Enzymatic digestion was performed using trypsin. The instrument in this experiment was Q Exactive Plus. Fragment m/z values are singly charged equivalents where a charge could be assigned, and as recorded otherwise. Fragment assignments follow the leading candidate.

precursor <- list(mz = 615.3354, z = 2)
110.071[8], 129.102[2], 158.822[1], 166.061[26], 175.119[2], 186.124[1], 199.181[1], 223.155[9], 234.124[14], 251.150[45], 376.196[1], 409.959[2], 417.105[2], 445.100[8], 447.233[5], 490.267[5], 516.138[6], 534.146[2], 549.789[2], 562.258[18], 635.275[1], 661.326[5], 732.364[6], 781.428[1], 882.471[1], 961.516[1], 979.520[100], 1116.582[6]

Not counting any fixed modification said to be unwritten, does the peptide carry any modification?
No, there is none to report.

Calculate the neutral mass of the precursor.
It comes to 1228.656 Da, via (m/z − 1.00728) × 2.

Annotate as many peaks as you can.
979.520 [y9]; 251.150 [b2]; 223.155 [a2]; 110.071 [immonium H]; 1116.582 [y10]; 490.267 [y9++]; 549.789 [y10-H2O++]; 175.119 [y1]; 961.516 [y9-H2O]; 882.471 [y8]; 781.428 [y7]

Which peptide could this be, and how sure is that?
IHPTSVISGYR (99%)

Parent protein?
T-complex protein 1 subunit alpha (TCP1, P17987), residues 112 to 122.